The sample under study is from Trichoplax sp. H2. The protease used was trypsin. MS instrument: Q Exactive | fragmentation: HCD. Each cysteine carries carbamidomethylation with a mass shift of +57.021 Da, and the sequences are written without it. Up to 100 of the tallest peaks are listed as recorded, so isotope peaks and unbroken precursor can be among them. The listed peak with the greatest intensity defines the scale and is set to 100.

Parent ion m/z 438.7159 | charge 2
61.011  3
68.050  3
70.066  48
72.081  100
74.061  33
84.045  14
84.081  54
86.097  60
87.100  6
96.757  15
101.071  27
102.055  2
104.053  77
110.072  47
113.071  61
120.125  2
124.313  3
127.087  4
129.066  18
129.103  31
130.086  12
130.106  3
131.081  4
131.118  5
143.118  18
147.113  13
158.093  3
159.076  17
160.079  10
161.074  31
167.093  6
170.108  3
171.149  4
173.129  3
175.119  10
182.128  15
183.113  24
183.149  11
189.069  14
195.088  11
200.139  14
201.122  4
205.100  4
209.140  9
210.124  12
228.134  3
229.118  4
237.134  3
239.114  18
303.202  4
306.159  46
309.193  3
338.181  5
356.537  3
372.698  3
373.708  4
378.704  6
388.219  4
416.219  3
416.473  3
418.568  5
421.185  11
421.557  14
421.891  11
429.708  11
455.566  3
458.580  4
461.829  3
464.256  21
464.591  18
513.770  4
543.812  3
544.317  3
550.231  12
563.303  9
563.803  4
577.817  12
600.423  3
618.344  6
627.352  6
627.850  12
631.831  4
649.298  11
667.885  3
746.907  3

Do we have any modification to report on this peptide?
The answer is no.

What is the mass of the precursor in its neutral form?
875.417 Da, found by subtracting 1.00728 from the m/z and multiplying the difference by 2.

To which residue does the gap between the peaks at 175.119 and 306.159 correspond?
It works out to 131.040, which fits methionine (M) (residue mass 131.040).

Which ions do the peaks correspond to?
[(175.119, "y1"), (306.159, "y2"), (421.185, "y3"), (550.231, "y4"), (649.298, "y5"), (228.134, "b2"), (158.093, "y1-NH3"), (210.124, "b2-H2O"), (309.193, "b3-H2O"), (101.071, "a1"), (200.139, "a2"), (429.708, "precursor-H2O^2"), (72.081, "imm V"), (84.045, "imm E-H2O"), (102.055, "imm E"), (104.053, "imm M")]

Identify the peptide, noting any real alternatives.
QVVEDMR
Probability: 0.99

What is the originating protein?
P-type domain-containing protein (TRIADDRAFT_25103, B3RWC4, Trichoplax adhaerens), residues 1252 to 1258.

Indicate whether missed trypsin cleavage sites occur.
There are none.

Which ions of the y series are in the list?
y1, y2, y3, y4 and y5.

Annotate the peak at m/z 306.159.
m/z 306.159 is due to y2, that is, the last 2 residues (MR), charge 1+.